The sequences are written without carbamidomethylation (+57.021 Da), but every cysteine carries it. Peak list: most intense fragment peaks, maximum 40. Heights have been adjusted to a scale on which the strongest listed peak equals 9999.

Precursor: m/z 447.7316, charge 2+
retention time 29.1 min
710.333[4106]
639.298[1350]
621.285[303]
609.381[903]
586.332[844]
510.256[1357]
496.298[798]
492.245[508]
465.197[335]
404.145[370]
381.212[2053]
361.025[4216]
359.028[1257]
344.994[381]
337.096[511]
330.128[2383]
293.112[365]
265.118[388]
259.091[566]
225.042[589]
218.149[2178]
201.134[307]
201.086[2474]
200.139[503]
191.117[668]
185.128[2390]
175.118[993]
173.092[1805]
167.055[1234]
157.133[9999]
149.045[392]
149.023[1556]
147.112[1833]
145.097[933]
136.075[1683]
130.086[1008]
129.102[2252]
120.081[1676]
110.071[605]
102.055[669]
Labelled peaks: y1 +K = 147.112; y2 +A = 218.149; y3 +Y = 381.212; y4 +E = 510.256; y5 +E = 639.298; y6 +A = 710.333; b2 +AL = 185.128; y1-H2O = 129.102; y1-NH3 = 130.086; y2-H2O = 200.139; y4-H2O = 492.245; y5-H2O = 621.285; a2 = 157.133; internal-AE-CO = 173.092; internal-AE = 201.086; internal-EE = 259.091; internal-EY-CO = 265.118; internal-EY = 293.112; internal-AEE = 330.128; imm. E = 102.055; imm. Y = 136.075
Assignment: ALAEEYAK (high, 99%)
PTMs: none
Share of listed intensity explained: 68%
Protein match: Polyribonucleotide nucleotidyltransferase (pnp, A0AA87NT67)
Location: 274-281
Neutral mass: 893.449 Da
Order not fixed by the main ion series: A1-L2

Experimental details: Sample conditions: material: cell pellet. The peptides result from digestion with trypsin. Acquisition was done on Q Exactive.